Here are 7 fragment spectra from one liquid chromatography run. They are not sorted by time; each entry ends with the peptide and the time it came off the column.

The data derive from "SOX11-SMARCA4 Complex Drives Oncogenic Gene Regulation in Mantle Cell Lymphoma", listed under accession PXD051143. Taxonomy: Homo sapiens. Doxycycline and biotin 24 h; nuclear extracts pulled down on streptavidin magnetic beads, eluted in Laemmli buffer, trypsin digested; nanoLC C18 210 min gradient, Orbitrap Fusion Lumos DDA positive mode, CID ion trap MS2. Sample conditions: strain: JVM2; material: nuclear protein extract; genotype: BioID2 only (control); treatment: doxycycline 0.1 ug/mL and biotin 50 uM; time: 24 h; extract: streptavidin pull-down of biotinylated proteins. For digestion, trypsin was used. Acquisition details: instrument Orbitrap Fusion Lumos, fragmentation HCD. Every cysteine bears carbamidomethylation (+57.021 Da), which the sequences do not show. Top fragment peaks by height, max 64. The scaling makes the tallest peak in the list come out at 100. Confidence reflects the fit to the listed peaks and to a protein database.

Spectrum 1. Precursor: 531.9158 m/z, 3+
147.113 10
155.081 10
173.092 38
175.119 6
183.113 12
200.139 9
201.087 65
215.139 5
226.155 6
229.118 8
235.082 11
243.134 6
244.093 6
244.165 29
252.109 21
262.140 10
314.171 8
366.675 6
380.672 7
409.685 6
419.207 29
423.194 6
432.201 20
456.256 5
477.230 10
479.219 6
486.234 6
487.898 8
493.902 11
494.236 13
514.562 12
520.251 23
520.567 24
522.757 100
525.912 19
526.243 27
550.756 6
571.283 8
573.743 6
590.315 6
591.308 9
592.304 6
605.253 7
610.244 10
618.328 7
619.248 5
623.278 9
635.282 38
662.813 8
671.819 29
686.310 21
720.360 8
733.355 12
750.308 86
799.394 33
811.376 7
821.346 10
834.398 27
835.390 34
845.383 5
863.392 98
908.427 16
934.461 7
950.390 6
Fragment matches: y1 = 147.113, y2 = 244.165, y5 = 618.328, y6 = 733.355, y7 = 834.398, y8++ = 486.234, y9++ = 550.756, y11++ = 671.819, y12+++ = 493.902, b2 = 252.109, b4 = 494.236, b5 = 623.278, b6++ = 380.672, b10++ = 619.248, y2-H2O = 226.155, y8-H2O++ = 477.230, y11-H2O++ = 662.813, b2-NH3 = 235.082, b10-H2O++ = 610.244, parent-H2O+++ = 525.912, parent-NH3+++ = 526.243
Proposed peptides: {"NHLEEHTDTCLPK": "very strong, 99%"}
Likely co-fragmented peptide: AELDDTPM[Oxidation]R/2 at m/z 532.24, with y1 = 175.119, b2 = 201.087, b3 = 314.171, y3 = 419.207, y4 = 520.251, y5 = 635.282, y6 = 750.308, y7 = 863.392
RT (min): 10.5

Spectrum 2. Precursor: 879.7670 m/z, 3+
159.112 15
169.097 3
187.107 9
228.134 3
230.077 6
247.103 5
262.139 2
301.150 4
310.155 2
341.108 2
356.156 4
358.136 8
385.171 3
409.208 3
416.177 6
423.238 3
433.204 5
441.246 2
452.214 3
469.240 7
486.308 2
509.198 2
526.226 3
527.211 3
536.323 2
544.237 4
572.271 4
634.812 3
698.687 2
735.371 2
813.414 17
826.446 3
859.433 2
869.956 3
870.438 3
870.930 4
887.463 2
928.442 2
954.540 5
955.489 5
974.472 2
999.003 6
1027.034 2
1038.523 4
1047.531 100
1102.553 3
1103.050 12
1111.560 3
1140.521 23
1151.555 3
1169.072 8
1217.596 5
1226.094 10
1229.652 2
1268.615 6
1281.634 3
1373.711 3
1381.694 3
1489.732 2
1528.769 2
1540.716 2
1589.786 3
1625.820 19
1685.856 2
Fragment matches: y2 = 262.139, y3 = 409.208, y4 = 572.271, y6 = 813.414, y7 = 928.442, y9 = 1140.521, y10 = 1268.615, y10++ = 634.812, y11 = 1381.694, y12 = 1528.769, y13 = 1625.820, y14++ = 869.956, y16++ = 955.489, y17++ = 999.003, y18++ = 1047.531, y19++ = 1111.560, y20++ = 1169.072, y21++ = 1226.094, b2 = 187.107, b3 = 301.150, b4 = 416.177, b5 = 544.237, y18-H2O++ = 1038.523, y19-H2O++ = 1102.553, y19-NH3++ = 1103.050, b2-H2O = 169.097, b5-H2O = 526.226, b5-NH3 = 527.211, a2 = 159.112, internal NL = 228.134, internal ND = 230.077, internal PSGN = 356.156, internal NDQ = 358.136, internal PSGNL = 469.240, internal PFLK = 486.308
Proposed peptides: {"SVNDQPSGNLPFLKPDDIQYFDK": "very strong, 99%"}
RT (min): 67.0

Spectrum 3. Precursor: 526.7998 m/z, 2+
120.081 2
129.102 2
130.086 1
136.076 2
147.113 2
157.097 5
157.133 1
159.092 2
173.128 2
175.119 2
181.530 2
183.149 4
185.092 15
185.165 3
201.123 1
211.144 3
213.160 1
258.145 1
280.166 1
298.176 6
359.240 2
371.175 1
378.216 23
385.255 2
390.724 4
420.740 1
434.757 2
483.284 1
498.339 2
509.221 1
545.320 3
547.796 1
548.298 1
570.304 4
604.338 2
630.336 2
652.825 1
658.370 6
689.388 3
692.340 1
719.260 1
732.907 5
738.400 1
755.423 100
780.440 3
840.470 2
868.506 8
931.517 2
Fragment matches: y1 = 175.119, y3 = 385.255, y4 = 498.339, y5 = 658.370, y6 = 755.423, y6++ = 378.216, y7 = 868.506, y7++ = 434.757, y8++ = 483.284, b2 = 185.092, b3 = 298.176, y6-NH3 = 738.400, b3-H2O = 280.166, a2 = 157.097, internal PI-CO = 183.149, internal PI = 211.144, internal IPC = 371.175
Proposed peptides: {"SPIPCLPLR": "very strong, 99%"}
RT (min): 48.3

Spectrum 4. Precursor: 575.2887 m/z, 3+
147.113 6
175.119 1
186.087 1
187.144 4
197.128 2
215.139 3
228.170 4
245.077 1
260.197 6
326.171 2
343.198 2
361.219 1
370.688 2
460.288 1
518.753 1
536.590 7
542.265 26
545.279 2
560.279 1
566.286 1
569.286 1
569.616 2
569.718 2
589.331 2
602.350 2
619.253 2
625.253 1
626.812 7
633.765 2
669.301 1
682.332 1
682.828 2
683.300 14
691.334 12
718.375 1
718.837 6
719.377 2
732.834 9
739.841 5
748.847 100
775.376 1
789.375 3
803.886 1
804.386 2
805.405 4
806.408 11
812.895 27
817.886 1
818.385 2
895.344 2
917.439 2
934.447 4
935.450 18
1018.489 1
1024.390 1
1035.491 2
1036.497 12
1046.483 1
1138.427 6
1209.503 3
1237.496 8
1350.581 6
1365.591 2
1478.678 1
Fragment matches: y1 = 147.113, y2 = 260.197, y5 = 602.350, y9++ = 545.279, y10++ = 626.812, y11++ = 691.334, y12++ = 748.847, y13++ = 812.895, y13+++ = 542.265, b2 = 228.170, b3 = 343.198, b11 = 1365.591, b11++ = 683.300, b12++ = 732.834, b13++ = 789.375, y11-H2O++ = 682.332, y12-H2O = 1478.678, y12-H2O++ = 739.841, y13-H2O++ = 803.886, y13-NH3++ = 804.386, b3-NH3 = 326.171, parent-H2O+++ = 569.286, parent-NH3+++ = 569.616, internal DE = 245.077, y11-H2O++ isotope = 682.828
Proposed peptides: {"VKDEYSERDENVLK": "very strong, 99%"}
Likely co-fragmented peptide: ITESEEVVSR/2 at m/z 574.79, with y1 = 175.119, b2 = 215.139, y3 = 361.219, y4 = 460.288, y5 = 589.331, y6 = 718.375, y7 = 805.405, y8 = 934.447, y9 = 1035.491
RT (min): 14.2

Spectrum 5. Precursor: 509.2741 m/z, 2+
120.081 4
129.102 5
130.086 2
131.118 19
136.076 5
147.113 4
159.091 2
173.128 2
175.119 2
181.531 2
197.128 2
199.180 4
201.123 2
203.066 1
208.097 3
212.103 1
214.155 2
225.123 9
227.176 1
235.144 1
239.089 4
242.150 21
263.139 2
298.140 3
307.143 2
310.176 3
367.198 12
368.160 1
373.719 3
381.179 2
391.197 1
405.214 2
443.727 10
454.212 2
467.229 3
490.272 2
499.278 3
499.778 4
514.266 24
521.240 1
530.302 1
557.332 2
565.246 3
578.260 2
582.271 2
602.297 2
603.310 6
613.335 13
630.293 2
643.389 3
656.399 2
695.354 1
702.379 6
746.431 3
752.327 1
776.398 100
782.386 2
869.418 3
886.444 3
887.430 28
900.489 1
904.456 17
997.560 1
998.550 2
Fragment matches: y1 = 147.113, y2 = 310.176, y3 = 367.198, y4 = 514.266, y5 = 613.335, y6 = 776.398, y7 = 904.456, b2 = 242.150, b3 = 405.214, y1-H2O = 129.102, y1-NH3 = 130.086, y7-NH3 = 887.430, b2-NH3 = 225.123, a2 = 214.155, internal YV-CO = 235.144, internal YV = 263.139, internal FGY = 368.160, internal QYV = 391.197, internal YVFG = 467.229, immonium F = 120.081, immonium Y = 136.076
Proposed peptides: {"LQYVFGYK": "very strong, 99%"}
Likely co-fragmented peptide: LKDSLVSSLQFCK/3 at m/z 508.94, with y2 = 307.143, y3 = 454.212, b5 = 557.332, y4 = 582.271, b6 = 656.399, y5 = 695.354, y6 = 782.386, y7 = 869.418
RT (min): 43.7

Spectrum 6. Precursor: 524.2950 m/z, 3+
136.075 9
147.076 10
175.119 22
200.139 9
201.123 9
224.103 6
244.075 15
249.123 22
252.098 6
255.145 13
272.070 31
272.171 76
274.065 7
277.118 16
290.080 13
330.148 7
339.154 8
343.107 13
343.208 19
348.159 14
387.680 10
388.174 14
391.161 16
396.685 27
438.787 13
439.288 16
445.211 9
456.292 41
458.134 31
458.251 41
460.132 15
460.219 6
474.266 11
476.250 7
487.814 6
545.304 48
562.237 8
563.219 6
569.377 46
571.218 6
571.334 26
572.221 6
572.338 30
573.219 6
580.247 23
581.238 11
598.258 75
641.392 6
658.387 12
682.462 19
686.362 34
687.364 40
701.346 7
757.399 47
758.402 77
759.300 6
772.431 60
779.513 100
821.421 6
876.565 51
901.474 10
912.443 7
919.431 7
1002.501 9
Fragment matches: y1 = 175.119, y2 = 272.171, y3 = 343.208, y4 = 456.292, y5 = 569.377, y6 = 682.462, y7 = 779.513, y8 = 876.565, y8++ = 438.787, b6 = 598.258, b7++ = 348.159, b8++ = 396.685, b9++ = 445.211, b10 = 1002.501, y2-NH3 = 255.145, b6-H2O = 580.247, b7-H2O++ = 339.154, b8-H2O++ = 387.680, b8-NH3++ = 388.174
Proposed peptides: {"QHSSTGPPPLLLAPR": "very strong, 99%"}
RT (min): 36.9

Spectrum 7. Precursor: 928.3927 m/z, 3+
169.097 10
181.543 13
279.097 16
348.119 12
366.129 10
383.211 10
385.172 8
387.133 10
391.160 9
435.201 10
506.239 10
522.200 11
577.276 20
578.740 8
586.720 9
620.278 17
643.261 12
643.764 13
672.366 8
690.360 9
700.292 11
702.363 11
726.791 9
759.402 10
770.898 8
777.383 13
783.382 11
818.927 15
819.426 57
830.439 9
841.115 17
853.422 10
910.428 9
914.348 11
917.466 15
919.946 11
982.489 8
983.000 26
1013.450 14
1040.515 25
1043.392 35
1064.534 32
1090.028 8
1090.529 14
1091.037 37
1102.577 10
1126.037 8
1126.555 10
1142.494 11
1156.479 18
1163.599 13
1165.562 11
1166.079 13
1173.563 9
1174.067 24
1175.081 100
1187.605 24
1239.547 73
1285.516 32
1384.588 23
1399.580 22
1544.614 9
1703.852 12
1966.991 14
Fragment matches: y3 = 435.201, y4 = 506.239, y5 = 577.276, y6 = 690.360, y7 = 853.422, y8 = 1013.450, y9 = 1142.494, y10 = 1239.547, y10++ = 620.278, y11 = 1399.580, y11++ = 700.292, b7 = 914.348, b8 = 1043.392, b8++ = 522.200, b9 = 1156.479, b9++ = 578.740, b10 = 1285.516, b10++ = 643.261, b11 = 1384.588, b12 = 1544.614, internal CPE = 387.133, b10++ isotope = 643.764
Proposed peptides: {"ICEHEMNEIEVCPECYLAACQK": "very strong, 99%"}
RT (min): 53.1